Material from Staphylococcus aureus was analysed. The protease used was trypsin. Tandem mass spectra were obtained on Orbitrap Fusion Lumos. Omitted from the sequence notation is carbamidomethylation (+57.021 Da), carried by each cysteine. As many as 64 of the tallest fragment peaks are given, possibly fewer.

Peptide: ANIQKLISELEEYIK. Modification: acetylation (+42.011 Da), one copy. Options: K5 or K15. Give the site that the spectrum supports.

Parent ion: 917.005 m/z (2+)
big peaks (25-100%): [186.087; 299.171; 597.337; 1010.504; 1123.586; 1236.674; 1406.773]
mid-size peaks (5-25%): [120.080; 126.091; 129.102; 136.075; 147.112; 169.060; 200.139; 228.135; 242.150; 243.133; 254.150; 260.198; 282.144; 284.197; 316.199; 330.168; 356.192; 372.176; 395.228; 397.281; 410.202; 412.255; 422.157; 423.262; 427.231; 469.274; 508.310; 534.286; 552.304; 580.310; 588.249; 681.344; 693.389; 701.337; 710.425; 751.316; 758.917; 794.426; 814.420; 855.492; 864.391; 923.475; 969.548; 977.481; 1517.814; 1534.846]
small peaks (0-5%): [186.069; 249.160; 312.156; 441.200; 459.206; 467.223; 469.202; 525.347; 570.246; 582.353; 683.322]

Placement on K5 fits y8 at 1010.504, y9 at 1123.586 and y10 at 1236.674; placement on K15 does not. K5 carries the modification: ANIQK(+42.01)LISELEEYIK.

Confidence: 0.90
Labelled peaks:
y1 147.112
y2 260.198
y3 423.262
y4 552.304
y5 681.344
y6 794.426
y7 923.475
y8 1010.504
y9 1123.586
y10 1236.674
y11 1406.773
y12 1534.846
b2 186.087
b3 299.171
b4 427.231
b5 597.337
b6 710.425
b7²⁺ 412.255
y1-H2O 129.102
y4-H2O 534.286
y12-NH3 1517.814
y12-H2O²⁺ 758.917
b2-NH3 169.060
b3-NH3 282.144
b4-NH3 410.202
b5-NH3 580.310
b6-NH3 693.389
int(NI-CO) 200.139
int(NI) 228.135
int(IQ) 242.150
int(EL) 243.133
int(K(+42.01)L) 284.197
int(ISE-H2O) 312.156
int(ISE) 330.168
int(NIQ) 356.192
int(ELE) 372.176
int(K(+42.01)LI) 397.281
int(EEY) 422.157
int(SELE) 459.206
imm(K(ac)-NH3) 126.091
imm(Y) 136.075